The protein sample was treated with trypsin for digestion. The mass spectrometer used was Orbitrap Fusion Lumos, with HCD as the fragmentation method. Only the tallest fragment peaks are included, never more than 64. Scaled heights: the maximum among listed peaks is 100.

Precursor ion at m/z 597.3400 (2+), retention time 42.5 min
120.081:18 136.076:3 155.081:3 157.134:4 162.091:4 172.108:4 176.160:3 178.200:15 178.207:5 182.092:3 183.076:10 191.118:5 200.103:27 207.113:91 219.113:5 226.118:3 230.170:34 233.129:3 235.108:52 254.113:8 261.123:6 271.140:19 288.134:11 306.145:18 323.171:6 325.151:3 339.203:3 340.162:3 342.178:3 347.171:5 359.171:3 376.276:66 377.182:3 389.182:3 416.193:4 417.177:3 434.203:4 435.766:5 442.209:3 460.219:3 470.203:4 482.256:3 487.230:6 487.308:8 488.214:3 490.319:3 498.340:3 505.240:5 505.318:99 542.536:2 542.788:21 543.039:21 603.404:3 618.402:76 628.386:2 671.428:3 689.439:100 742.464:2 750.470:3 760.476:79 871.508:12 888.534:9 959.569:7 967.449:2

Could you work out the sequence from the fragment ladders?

Precursor at m/z 597.3400 and 2+, hence neutral mass 1192.665 Da.

In the y series, reading runs from the C-terminus and begins at water plus a proton (19.018):
y1 376.276: +357.258 = K(+229.16)
y2 505.318: +129.042 = E
y3 618.402: +113.084 = L/I
y4 689.439: +71.037 = A
y5 760.476: +71.037 = A
y6 888.534: +128.058 = Q
y7 959.569: +71.035 = A
MH+ - last y ion: 234.10 = a gap that may be A + Y, or F + S, or H + P (this step gives no order)

From a start of one proton (1.007), the b ions read from the N-terminal end:
b2 235.108: +234.101 = a gap that may be A + Y, or F + S, or H + P (this step gives no order)
b3 306.145: +71.037 = A
b4 434.203: +128.058 = Q
b5 505.240: +71.037 = A

From these steps alone: (234.101 Da)AQAALEK(+229.16). Any L could be I.

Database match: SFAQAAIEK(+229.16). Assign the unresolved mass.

- SF: calculated 234.100, observed 234.101
Total: 1192.665 Da calculated, 1192.665 Da from the precursor.

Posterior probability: 99%
Annotated peaks: y1 = 376.276; y2 = 505.318; y3 = 618.402; y4 = 689.439; y5 = 760.476; y6 = 888.534; y7 = 959.569; b2 = 235.108; b3 = 306.145; b4 = 434.203; b5 = 505.240; y2-H2O = 487.308; y4-H2O = 671.428; y5-H2O = 742.464; y6-NH3 = 871.508; y6-H2O++ = 435.766; b3-H2O = 288.134; b4-H2O = 416.193; b4-NH3 = 417.177; b5-H2O = 487.230; b5-NH3 = 488.214; a2 = 207.113; int. AQ-CO = 172.108; int. FA-CO = 191.118; int. AQ = 200.103; int. FA = 219.113; int. AQA = 271.140; int. AQAA = 342.178; int. FAQ = 347.171; imm F = 120.081; intact tag = 230.170